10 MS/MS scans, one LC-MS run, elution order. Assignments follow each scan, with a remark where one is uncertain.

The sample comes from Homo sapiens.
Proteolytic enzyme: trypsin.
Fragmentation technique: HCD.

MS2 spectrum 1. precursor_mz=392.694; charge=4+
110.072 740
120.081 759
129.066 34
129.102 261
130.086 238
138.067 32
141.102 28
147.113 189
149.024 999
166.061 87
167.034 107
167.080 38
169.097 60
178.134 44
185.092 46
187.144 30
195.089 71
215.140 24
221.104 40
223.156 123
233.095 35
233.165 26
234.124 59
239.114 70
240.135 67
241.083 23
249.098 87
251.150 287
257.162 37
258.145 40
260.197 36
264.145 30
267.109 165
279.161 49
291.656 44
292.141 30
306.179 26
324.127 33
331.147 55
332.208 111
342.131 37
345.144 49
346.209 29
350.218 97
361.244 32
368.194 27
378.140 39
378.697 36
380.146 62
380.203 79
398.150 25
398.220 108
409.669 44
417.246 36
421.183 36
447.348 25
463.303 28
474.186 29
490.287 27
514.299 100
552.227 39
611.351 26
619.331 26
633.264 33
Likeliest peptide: FIHEMPGHEETLK (very strong)
Molecular formula: C70H106N18O21S
Intensity explained: 41%
Bond coverage: 7 of 12
Observed mass: 1566.747 Da
Peak identities: 120.081: imm(F), 110.072: imm(H), 129.102: y1-H2O, 130.086: y1-NH3, 147.113: y1, 398.220: b3, 421.183: int PGHE, 378.697: y6(2+), 260.197: y2, 361.244: y3, 292.141: int PGH, 490.287: y4, 619.331: y5, 233.165: a2, 398.150: int HEM

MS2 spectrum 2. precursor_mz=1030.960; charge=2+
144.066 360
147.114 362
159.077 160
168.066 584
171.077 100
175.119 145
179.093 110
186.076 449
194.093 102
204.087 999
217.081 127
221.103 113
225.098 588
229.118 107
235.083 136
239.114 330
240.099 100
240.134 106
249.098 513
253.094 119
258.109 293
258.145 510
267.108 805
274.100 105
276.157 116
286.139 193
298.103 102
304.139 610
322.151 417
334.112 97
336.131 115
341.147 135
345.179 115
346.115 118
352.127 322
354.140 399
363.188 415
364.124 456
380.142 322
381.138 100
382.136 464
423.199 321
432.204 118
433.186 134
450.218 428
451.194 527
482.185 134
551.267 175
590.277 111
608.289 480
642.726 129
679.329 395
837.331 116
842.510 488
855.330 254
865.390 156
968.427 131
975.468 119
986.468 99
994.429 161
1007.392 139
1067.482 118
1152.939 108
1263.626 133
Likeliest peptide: PSHEMTDGLVEGEAGTSSEK (very strong)
Molecular formula: C83H133N23O36S
Intensity explained: 41%
Bond coverage: 12 of 19
Observed mass: 2059.905 Da
Peak identities: 304.139: b3-H2O, 451.194: b4, 258.145: y2-H2O, 608.289: y6, 450.218: y4, 322.151: b3, 363.188: y3, 354.140: int SHE, 679.329: y7, 147.114: y1, 423.199: a4, 258.109: int GEA, 855.330: b8, 286.139: int DGL, 551.267: y5, 994.429: y10, 865.390: y9, 433.186: b4-H2O, 1067.482: b10, 276.157: y2, 336.131: int SHE-H2O, 345.179: y3-H2O, 590.277: y6-H2O, 240.099: int GEA-H2O

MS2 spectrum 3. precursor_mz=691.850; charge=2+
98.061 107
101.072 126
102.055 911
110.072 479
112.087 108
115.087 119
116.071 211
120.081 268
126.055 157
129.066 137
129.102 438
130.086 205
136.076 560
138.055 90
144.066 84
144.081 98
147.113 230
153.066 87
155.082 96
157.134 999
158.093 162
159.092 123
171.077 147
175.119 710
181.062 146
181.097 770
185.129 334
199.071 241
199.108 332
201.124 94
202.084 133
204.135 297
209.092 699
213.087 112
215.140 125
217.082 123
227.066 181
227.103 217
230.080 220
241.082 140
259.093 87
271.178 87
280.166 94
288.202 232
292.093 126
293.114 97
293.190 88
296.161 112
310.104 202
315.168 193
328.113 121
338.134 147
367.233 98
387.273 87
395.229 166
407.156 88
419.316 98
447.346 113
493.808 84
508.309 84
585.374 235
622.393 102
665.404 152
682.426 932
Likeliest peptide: EPENTEPPTVIR selected as M+1 (moderate) or EPEN[+0.9840]TEPPTVIR (very weak)
Observed mass: 1381.685 Da (M+1 peak)
Peak identities, assuming the first: 682.426: y6, 102.055: a1, 175.119: y1, 209.092: b2-H2O, 199.108: a2, 585.374: y5, 288.202: y2, 227.103: b2, 395.229: int PPTV, 158.093: y1-NH3, 665.404: y6-NH3, 338.134: b3-H2O, 296.161: int PPT, 112.087: imm(R-NH3), 387.273: y3, 271.178: y2-NH3

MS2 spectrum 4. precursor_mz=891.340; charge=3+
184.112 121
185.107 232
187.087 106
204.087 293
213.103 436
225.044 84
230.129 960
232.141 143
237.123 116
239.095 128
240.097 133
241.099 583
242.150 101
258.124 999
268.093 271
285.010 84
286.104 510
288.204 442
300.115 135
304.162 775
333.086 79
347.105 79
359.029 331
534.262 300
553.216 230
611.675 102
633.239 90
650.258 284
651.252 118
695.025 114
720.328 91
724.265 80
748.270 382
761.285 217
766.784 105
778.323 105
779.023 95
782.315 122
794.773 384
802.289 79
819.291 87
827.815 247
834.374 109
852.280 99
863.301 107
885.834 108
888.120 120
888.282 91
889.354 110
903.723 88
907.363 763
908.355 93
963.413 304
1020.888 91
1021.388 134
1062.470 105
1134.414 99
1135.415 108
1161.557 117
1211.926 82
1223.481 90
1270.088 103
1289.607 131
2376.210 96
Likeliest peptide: WAVC[+57.0215]N[+0.9840]GVDDC[+57.0215]RDNSDEQGC[+57.0215]EER (strong)
Molecular formula: C102H154N34O45S3
Intensity explained: 36%
Bond coverage: 7 of 21
Observed mass: 2670.998 Da
Peak identities: 258.124: b2, 230.129: a2, 304.162: y2, 907.363: y7, 650.258: y5, 827.815: y13(2+), 761.285: y6-NH3, 1021.388: y17(2+) M+1, 889.354: y7-H2O, 778.323: y6, 1020.888: y17(2+), 633.239: y5-NH3, 347.105: int GC[+57.0215]E, 333.086: int C[+57.0215]N[+0.9840]G

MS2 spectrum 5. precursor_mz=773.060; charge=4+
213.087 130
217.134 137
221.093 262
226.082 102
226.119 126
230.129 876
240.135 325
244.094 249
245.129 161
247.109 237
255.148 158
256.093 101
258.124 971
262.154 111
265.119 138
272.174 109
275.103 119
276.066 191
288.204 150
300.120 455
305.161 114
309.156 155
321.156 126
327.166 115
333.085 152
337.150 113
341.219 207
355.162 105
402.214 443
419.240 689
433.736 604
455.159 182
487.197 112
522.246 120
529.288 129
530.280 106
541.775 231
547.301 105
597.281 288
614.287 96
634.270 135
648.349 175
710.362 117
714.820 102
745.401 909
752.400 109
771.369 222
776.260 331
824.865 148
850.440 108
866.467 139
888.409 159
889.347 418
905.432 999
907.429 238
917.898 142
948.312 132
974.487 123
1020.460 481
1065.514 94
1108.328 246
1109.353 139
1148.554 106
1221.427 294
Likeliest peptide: AWLC[+57.0215]DRDN[+0.9840]DC[+57.0215]GDMSDEKDC[+57.0215]PTQPFR (moderate) or AWLC[+57.0215]DRDNDC[+57.0215]GDMSDEKDC[+57.0215]PTQPFR selected as M+1 (very weak)
Observed mass: 3088.211 Da
Peak identities, assuming the first: 905.432: y7, 258.124: b2, 745.401: y6, 230.129: a2, 419.240: y3, 1020.460: y8, 402.214: y3-NH3, 276.066: int C[+57.0215]D, 648.349: y5, 245.129: int PF, 888.409: y7-NH3, 309.156: int PTQ-H2O, 333.085: int DC[+57.0215]G, 217.134: int PF-CO, 529.288: y4-H2O, 226.119: int QP, 327.166: int PTQ, 305.161: y2-NH3, 487.197: int C[+57.0215]PTQ, 1148.554: y9, 547.301: y4

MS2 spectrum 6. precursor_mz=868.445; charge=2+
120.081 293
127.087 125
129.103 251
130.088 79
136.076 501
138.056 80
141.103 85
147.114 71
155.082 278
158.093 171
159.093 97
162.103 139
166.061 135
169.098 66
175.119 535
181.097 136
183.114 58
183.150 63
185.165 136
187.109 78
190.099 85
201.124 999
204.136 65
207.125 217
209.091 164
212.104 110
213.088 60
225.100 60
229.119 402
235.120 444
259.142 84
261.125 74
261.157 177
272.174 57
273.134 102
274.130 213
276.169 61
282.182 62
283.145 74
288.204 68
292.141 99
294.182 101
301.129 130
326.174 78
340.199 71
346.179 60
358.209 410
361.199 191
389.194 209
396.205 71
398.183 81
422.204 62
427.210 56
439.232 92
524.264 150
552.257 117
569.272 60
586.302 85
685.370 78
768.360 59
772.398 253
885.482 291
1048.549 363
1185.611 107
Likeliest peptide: DLAPGPHYLSVFYTR (very strong)
Molecular formula: C82H118N20O22
Intensity explained: 64%
Bond coverage: 10 of 14
Observed mass: 1734.875 Da
Peak identities: 201.124: a2, 175.119: y1, 136.076: imm(Y), 235.120: int PH, 229.119: b2, 1048.549: y8, 120.081: imm(F), 885.482: y7, 155.082: int PG, 772.398: y6, 207.125: int PH-CO, 389.194: int PGPH, 158.093: y1-NH3, 301.129: int HY, 127.087: int PG-CO, 552.257: int PGPHY, 1185.611: y9, 273.134: int HY-CO, 292.141: int GPH, 439.232: y3, 141.103: int AP-CO, 586.302: y4, 259.142: y2-NH3, 398.183: int PHY, 685.370: y5, 187.109: int SV, 169.098: int AP, 282.182: int LAP, 422.204: y3-NH3, 276.169: y2, 569.272: y4-NH3

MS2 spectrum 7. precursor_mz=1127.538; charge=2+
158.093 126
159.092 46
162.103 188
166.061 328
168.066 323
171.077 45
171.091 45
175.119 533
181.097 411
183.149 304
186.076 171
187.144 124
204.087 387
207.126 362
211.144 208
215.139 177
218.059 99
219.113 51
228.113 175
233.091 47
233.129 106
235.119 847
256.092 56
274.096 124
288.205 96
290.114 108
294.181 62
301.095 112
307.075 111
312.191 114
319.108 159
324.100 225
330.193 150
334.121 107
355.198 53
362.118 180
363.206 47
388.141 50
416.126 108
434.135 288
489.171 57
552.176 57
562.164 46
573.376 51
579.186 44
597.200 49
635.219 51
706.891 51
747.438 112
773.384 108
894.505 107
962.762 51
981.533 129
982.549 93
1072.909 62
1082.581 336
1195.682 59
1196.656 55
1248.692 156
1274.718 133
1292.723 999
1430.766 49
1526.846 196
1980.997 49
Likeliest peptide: YC[+57.0215]GTDMPHPITSFSSALTLR (very strong)
Molecular formula: C98H152N26O31S2
Intensity explained: 38%
Bond coverage: 12 of 19
Observed mass: 2253.061 Da
Peak identities: 1292.723: y12, 175.119: y1, 1082.581: y10, 434.135: int C[+57.0215]GTD, 324.100: b2, 1526.846: y14, 319.108: int C[+57.0215]GT, 1274.718: y12-H2O, 981.533: y9, 158.093: y1-NH3, 312.191: int PIT, 301.095: int C[+57.0215]GT-H2O, 747.438: y7, 894.505: y8, 288.205: y2, 294.181: int PIT-H2O, 1195.682: y11, 573.376: y5, 706.891: y13-NH3(2+), 597.200: b5, 579.186: b5-H2O

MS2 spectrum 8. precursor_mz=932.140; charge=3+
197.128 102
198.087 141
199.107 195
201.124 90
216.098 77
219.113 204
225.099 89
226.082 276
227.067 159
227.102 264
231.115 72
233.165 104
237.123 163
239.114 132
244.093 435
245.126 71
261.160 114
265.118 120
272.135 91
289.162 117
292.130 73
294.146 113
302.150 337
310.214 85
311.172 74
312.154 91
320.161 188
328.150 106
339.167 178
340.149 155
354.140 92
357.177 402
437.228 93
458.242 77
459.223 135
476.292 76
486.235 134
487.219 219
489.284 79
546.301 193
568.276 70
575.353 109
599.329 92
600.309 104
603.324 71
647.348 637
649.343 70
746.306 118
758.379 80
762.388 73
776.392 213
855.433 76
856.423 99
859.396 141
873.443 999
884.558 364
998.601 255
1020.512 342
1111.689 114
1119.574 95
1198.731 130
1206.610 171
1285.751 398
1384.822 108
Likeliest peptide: QDLFLYQTHSEILSVFPETGSLGGR (strong)
Molecular formula: C126H192N32O40
Intensity explained: 63%
Bond coverage: 11 of 24
Observed mass: 2793.398 Da
Peak identities: 873.443: y9, 647.348: y7, 244.093: b2, 357.177: b3, 1020.512: y10, 226.082: b2-H2O, 227.102: int PE, 487.219: b4-NH3, 776.392: y8, 199.107: int PE-CO, 546.301: y6, 339.167: b3-H2O, 1206.610: y12, 227.067: b2-NH3, 340.149: b3-NH3, 486.235: b4-H2O, 239.114: int TH, 289.162: y3, 261.160: int LF, 328.150: int PET, 600.309: b5-NH3, 233.165: int LF-CO, 856.423: y9-NH3, 1119.574: y11, 437.228: y9(2+), 354.140: int HSE, 272.135: y3-NH3, 201.124: int LS, 225.099: int HS, 758.379: y8-H2O, 489.284: y5, 216.098: a2, 855.433: y9-H2O, 292.130: int YQ, 762.388: b6-H2O, 245.126: int FP

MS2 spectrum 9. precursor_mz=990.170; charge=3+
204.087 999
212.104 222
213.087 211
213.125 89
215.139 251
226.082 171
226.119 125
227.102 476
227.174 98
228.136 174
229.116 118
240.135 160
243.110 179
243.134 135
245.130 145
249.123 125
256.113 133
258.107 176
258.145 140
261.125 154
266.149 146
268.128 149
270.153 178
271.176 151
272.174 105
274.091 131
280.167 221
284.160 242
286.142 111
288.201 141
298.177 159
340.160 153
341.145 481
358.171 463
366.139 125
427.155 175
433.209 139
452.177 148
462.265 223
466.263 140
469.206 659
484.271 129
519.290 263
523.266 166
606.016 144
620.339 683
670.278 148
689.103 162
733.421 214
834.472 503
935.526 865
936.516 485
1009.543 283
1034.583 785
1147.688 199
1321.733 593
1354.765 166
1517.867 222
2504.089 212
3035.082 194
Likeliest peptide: AKEQTFMFPENQPVSSLVTTITGSSLR (strong)
Molecular formula: C130H210N34O43S
Intensity explained: 43%
Bond coverage: 11 of 26
Observed mass: 2967.488 Da
Peak identities: 935.526: y9, 1034.583: y10, 620.339: y6, 469.206: int PENQ, 1321.733: y13, 834.472: y8, 341.145: int PEN, 519.290: y5, 284.160: int PVS, 462.265: y4, 1517.867: y15, 733.421: y7, 1147.688: y11, 340.160: int NQP, 271.176: y2-NH3, 266.149: int PVS-H2O, 288.201: y2

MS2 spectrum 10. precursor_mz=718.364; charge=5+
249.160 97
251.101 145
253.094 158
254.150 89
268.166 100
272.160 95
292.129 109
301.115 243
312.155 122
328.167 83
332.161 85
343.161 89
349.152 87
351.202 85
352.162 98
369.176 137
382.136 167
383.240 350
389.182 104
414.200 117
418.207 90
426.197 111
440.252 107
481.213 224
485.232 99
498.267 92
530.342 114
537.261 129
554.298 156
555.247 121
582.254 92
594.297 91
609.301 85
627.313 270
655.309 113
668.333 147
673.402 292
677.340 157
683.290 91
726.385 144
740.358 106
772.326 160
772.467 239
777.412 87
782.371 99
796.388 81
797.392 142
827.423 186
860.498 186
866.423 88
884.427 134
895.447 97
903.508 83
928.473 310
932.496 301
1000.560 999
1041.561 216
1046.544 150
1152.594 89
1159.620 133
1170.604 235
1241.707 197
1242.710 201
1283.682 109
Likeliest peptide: KPDVNWGSSTQALSYVSALDNALELTTVEDHVK (strong)
Molecular formula: C157H247N41O55
Intensity explained: 41%
Bond coverage: 14 of 32
Observed mass: 3586.784 Da
Peak identities: 383.240: y3, 928.473: y8, 627.313: y5, 301.115: int DNA, 1170.604: y10, 1041.561: y9, 827.423: y7, 382.136: int EDH, 554.298: b5, 726.385: y6, 797.392: b7, 884.427: b8, 537.261: b5-NH3, 312.155: int PDV, 414.200: int ALDN, 426.197: int PDVN, 1283.682: y11, 440.252: b4, 740.358: b6, 352.162: int DHV, 272.160: int ALS, 498.267: y4, 1152.594: y10-H2O, 254.150: int ALS-H2O, 343.161: int LDN, 866.423: b8-H2O, 609.301: y5-H2O